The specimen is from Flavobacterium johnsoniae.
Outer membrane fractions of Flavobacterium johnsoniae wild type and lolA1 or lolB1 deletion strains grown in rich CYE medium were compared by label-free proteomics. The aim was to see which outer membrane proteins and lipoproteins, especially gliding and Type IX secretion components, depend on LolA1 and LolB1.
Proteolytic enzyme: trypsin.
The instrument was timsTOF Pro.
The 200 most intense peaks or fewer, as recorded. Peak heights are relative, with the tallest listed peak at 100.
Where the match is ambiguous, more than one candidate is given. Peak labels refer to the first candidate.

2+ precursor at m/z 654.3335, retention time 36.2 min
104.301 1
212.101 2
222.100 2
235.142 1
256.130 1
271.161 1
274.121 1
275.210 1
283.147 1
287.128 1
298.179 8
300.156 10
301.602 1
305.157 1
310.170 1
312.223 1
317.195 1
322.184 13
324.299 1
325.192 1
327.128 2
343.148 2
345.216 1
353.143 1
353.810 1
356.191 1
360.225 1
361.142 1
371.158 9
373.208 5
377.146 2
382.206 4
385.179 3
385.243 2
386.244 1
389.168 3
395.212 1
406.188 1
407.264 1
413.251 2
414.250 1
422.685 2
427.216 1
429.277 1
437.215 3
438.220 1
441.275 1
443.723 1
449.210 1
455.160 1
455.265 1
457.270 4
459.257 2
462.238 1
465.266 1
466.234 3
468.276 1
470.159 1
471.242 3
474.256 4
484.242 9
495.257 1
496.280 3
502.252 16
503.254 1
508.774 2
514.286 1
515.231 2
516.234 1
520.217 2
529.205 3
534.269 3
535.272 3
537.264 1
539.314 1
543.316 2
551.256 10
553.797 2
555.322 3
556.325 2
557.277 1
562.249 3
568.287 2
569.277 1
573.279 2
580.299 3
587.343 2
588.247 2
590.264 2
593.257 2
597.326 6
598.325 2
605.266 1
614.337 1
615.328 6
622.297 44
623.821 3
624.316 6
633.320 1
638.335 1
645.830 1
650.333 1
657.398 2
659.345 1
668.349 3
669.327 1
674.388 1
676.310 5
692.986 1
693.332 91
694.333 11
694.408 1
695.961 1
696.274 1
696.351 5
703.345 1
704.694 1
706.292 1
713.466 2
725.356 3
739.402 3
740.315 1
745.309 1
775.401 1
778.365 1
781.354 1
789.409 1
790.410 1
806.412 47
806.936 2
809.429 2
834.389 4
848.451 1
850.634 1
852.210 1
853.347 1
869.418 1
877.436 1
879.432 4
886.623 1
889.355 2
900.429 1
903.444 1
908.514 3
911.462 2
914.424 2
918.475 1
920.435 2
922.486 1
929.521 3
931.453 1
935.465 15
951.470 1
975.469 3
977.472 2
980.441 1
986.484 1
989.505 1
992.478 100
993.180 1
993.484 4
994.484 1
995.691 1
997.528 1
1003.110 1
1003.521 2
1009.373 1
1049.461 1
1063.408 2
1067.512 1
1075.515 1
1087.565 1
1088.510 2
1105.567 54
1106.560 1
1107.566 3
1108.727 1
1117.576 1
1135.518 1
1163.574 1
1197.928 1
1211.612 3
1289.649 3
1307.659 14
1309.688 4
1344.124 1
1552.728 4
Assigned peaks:
mz,ion
298.179,b3-H2O
300.156,IGE internal
305.157,y2-NH3
322.184,y2
345.216,a4
373.208,b4
377.146,NDF internal
437.215,y3
438.220,y3+i
474.256,a5
484.242,b5-H2O
502.252,b5
503.254,b5+i
551.256,y4
587.343,a6
597.326,b6-H2O
598.325,b6-H2O+i
605.266,y5-NH3
615.328,b6
622.297,y5
645.830,precursor-NH3^2
668.349,b7-H2O
676.310,y6-NH3
693.332,y6
694.333,y6+i
739.402,b8-H2O
806.412,y7
935.465,y8
975.469,y9-NH3
986.484,b10
992.478,y9
993.484,y9+i
994.484,y9+2i
1087.565,y10-H2O
1105.567,y10
1307.659,precursor
Suggested sequence: TTIGEIAANDFR 0.99
Calculated mass: 1306.6517 Da
Backbone bonds with an ion: 9 of 11
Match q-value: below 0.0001
Neutral mass: 1306.652 Da
Order not fixed by the main ion series: F11-R12